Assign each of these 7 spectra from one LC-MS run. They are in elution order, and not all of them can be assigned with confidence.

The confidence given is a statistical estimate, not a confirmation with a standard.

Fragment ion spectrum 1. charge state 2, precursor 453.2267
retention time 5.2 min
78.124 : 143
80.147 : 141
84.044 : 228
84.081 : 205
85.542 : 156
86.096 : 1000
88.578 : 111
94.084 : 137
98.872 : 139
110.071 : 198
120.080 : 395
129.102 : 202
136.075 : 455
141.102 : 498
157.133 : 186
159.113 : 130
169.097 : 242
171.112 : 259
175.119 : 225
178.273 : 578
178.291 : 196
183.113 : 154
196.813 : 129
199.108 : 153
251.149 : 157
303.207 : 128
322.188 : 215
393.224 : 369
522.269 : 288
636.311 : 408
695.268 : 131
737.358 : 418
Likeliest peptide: APTNEAFR (0.99)
Formula: C39H60N12O13
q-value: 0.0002
Protein's organism: Homo sapiens
Assigned peaks:
84.044  E-H2O immonium
120.080  F immonium
141.102  a2+
169.097  b2+
175.119  y1+
322.188  y2+
393.224  y3+
522.269  y4+
636.311  y5+
737.358  y6+

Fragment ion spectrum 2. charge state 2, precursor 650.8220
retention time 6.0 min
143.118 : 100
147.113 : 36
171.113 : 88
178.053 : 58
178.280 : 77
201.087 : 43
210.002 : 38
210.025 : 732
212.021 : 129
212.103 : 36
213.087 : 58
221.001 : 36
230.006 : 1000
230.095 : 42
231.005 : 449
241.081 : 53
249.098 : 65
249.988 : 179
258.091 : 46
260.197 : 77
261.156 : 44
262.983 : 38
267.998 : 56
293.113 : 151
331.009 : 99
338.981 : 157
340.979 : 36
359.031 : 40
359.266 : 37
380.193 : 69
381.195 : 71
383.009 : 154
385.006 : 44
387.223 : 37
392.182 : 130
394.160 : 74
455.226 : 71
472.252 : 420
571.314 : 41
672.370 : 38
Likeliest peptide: VAEEEATVPNNK (0.99)
Formula: C54H89N15O22
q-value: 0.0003
Protein's organism: Homo sapiens
Assigned peaks:
143.118  a2+
147.113  y1+
171.113  b2+
261.156  y2+
455.226  y4-NH3+
472.252  y4+
672.370  y6+

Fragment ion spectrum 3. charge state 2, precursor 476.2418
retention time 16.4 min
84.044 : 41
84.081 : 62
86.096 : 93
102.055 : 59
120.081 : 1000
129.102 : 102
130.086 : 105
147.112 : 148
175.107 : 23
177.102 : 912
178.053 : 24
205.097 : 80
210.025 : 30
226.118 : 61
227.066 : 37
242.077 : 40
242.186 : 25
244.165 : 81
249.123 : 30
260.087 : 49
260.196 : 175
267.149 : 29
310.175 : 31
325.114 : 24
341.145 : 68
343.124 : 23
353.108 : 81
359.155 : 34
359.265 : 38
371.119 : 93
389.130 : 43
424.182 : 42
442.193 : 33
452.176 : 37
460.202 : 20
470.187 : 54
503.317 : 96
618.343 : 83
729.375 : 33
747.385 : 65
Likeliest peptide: GFEDGSVLK (0.99)
Formula: C42H66N10O15
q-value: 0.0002
Protein's organism: Homo sapiens
Assigned peaks:
84.044  E-H2O immonium
84.081  K-NH3 immonium
86.096  L/I immonium
102.055  E immonium
120.081  F immonium
129.102  y1-H2O+
130.086  y1-NH3+
147.112  y1+
177.102  a2+
205.097  b2+
242.077  int. DGS-H2O
242.186  y2-H2O+
260.087  int. DGS
260.196  y2+
359.155  int. DGSV
359.265  y3+
389.130  int. EDGS
503.317  y5+
618.343  y6+
729.375  y7-H2O+
747.385  y7+

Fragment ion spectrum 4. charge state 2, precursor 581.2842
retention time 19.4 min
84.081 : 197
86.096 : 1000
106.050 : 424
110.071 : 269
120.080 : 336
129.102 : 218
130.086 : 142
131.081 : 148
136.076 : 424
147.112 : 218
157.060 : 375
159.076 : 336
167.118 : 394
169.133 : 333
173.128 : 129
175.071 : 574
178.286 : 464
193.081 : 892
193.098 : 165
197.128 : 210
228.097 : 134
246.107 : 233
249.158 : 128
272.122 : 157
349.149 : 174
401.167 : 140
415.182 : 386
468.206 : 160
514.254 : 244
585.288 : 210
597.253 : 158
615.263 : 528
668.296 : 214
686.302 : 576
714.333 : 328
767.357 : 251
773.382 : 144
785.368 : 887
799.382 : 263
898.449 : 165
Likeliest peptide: VPSTEAEALASS (0.99)
Formula: C48H80N12O21
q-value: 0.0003
Protein's organism: Homo sapiens
Assigned peaks:
86.096  L/I immonium
106.050  y1+
131.081  int. AS-CO
159.076  int. AS
169.133  a2+
175.071  y2-H2O+
193.081  y2+
197.128  b2+
246.107  y3-H2O+
272.122  int. AEA
401.167  int. EAEA
415.182  int. PSTE
514.254  b5+
585.288  b6+
615.263  int. PSTEAE
714.333  b7+
767.357  b8-H2O+
785.368  b8+
898.449  b9+

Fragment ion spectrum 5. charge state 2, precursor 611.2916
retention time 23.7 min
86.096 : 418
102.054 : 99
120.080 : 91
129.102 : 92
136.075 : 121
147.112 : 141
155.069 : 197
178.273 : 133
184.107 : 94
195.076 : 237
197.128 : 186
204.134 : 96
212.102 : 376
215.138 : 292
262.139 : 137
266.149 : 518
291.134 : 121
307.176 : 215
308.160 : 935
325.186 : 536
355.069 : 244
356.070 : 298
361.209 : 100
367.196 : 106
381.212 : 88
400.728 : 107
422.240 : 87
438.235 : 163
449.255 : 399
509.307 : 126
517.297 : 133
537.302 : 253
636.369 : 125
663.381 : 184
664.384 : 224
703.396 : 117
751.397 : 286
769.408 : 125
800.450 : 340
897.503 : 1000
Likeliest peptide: EIEPEWAYGK (0.65)
Assigned peaks:
86.096  L/I immonium
102.054  a1+
129.102  y1-H2O+
136.075  Y immonium
147.112  y1+
204.134  y2+
215.138  a2+
367.196  y3+
438.235  y4+

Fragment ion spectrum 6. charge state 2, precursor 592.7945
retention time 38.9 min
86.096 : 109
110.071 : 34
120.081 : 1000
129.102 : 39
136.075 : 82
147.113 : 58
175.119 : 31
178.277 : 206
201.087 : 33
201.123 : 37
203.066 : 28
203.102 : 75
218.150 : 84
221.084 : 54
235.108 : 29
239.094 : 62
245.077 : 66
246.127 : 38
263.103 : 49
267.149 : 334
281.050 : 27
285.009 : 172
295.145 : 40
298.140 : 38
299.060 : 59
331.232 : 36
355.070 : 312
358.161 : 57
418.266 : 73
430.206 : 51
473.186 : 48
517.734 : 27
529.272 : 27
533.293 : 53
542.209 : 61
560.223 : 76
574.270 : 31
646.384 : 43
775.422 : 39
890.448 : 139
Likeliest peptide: FFDELDSIAK (0.99)
Formula: C55H81N11O18
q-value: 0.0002
Protein's organism: Homo sapiens
Assigned peaks:
86.096  L/I immonium
120.081  F immonium
129.102  y1-H2O+
147.113  y1+
201.123  y2-NH3+
203.066  int. DS
218.150  y2+
235.108  int. FD-CO
245.077  int. DE
263.103  int. FD
267.149  y5++
295.145  b2+
331.232  y3+
358.161  int. DEL
418.266  y4+
473.186  int. DELD
533.293  y5+
646.384  y6+
775.422  y7+
890.448  y8+

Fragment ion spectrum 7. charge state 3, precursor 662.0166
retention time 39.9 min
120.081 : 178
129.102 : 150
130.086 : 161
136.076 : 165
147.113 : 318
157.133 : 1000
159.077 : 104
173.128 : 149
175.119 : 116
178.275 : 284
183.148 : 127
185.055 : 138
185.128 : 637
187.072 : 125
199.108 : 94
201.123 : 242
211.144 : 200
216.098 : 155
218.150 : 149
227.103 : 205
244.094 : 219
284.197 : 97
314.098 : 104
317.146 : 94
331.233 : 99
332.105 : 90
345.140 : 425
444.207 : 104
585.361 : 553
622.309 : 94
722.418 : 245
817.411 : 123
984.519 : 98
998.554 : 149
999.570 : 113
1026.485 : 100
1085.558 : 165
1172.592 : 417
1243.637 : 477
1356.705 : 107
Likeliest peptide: ALVTGGEIASTFDHPELVK (0.99)
Formula: C89H142N22O29
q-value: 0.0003
Protein's organism: Homo sapiens
Assigned peaks:
120.081  F immonium
129.102  y1-H2O+
130.086  y1-NH3+
147.113  y1+
157.133  a2+
159.077  int. TG
173.128  int. VT-CO
185.128  b2+
187.072  int. GE
199.108  int. PE-CO
201.123  int. VT
216.098  int. TGG
227.103  int. PE
244.094  int. GGE
284.197  b3+
345.140  int. TGGE
585.361  y5+
722.418  y6+
984.519  y8+
1085.558  y9+
1172.592  y10+
1243.637  y11+
1356.705  y12+

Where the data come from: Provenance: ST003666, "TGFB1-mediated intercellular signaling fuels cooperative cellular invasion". The sample was taken from Homo sapiens. The digest was prepared with trypsin. Instrument: Thermo Orbitrap Fusion Lumos Tribrid, HCD.